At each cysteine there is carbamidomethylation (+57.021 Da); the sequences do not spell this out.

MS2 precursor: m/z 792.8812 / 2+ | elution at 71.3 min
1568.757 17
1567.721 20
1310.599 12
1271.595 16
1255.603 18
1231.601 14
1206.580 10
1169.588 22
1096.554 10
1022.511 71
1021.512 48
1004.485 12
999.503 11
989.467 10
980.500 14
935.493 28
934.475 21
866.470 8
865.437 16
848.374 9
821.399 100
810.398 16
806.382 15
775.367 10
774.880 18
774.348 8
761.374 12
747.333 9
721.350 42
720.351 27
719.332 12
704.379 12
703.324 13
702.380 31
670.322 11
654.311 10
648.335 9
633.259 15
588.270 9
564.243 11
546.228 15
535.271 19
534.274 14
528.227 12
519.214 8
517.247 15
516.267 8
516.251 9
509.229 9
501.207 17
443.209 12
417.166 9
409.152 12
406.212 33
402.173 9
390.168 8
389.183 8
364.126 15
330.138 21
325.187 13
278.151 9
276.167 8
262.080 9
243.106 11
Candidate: GANSSFSLTWQQMK
Confidence: 0.99
Elemental formula: C69H105N19O22S
Error: +4.8 ppm
Share of listed intensity explained: 39%
Backbone bonds with an ion: 10 of 13
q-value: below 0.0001
From protein: Uncharacterized J domain-containing protein C63.03 (SPCC63.03, Q9Y7T0)
Organism: Schizosaccharomyces pombe
Residues the ladder does not order: G1-N3, M13-K14
Matched peaks:
1568.757 17 none
1567.721 20 none
1310.599 12 none
1271.595 16 none
1255.603 18 y10
1231.601 14 none
1206.580 10 none
1169.588 22 none
1096.554 10 none
1022.511 71 none
1021.512 48 y8
1004.485 12 y8-NH3
999.503 11 none
989.467 10 none
980.500 14 none
935.493 28 none
934.475 21 y7
866.470 8 none
865.437 16 none
848.374 9 b9-NH3
821.399 100 y6
810.398 16 none
806.382 15 none
775.367 10 none
774.880 18 none
774.348 8 none
761.374 12 none
747.333 9 b8-NH3
721.350 42 none
720.351 27 y5
719.332 12 none
704.379 12 none
703.324 13 y5-NH3
702.380 31 none
670.322 11 none
654.311 10 none
648.335 9 none
633.259 15 b7-H2O
588.270 9 none
564.243 11 b6
546.228 15 b6-H2O
535.271 19 none
534.274 14 y4
528.227 12 none
519.214 8 none
517.247 15 y4-NH3
516.267 8 none
516.251 9 none
509.229 9 none
501.207 17 none
443.209 12 none
417.166 9 b5
409.152 12 none
406.212 33 y3
402.173 9 none
390.168 8 none
389.183 8 y3-NH3
364.126 15 none
330.138 21 b4
325.187 13 none
278.151 9 y2
276.167 8 none
262.080 9 none
243.106 11 b3

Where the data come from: The material is from Schizosaccharomyces pombe 927. Sample conditions: material: mitochondria; extract: anti-cMyc immunoprecipitate. The peptides come from proteins digested with trypsin. Run on timsTOF Pro.